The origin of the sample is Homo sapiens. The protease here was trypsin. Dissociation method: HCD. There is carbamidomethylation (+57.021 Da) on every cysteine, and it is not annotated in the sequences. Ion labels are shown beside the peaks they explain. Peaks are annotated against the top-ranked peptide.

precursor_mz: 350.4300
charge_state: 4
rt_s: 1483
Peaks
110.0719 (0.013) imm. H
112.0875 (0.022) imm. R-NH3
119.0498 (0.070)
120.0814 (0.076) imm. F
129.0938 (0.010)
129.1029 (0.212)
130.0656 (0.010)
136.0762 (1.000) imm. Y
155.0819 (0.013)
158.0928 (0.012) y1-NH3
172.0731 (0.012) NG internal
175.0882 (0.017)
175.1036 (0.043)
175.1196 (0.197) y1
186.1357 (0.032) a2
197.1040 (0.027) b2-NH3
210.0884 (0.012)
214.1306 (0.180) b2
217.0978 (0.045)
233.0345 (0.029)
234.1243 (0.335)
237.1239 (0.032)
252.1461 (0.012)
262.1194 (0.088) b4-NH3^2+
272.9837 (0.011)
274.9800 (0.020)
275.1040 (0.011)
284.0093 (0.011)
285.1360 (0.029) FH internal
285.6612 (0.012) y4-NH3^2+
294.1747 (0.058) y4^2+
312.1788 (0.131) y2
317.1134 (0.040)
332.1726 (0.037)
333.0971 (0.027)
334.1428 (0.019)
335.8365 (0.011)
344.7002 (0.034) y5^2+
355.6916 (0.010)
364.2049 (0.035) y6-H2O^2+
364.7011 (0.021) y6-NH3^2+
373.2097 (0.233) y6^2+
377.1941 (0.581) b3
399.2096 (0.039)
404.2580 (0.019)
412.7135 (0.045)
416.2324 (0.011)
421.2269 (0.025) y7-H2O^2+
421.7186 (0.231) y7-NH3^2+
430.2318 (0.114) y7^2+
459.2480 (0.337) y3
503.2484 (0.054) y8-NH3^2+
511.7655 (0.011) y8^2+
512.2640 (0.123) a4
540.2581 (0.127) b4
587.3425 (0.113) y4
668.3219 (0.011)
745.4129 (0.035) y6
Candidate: RGYYNGTKFHR, probability 90%
Calculated mass: 1397.6953 Da | Share of listed intensity explained: 77% | Backbone bonds with an ion: 9 of 10 | Observed mass: 1397.691 Da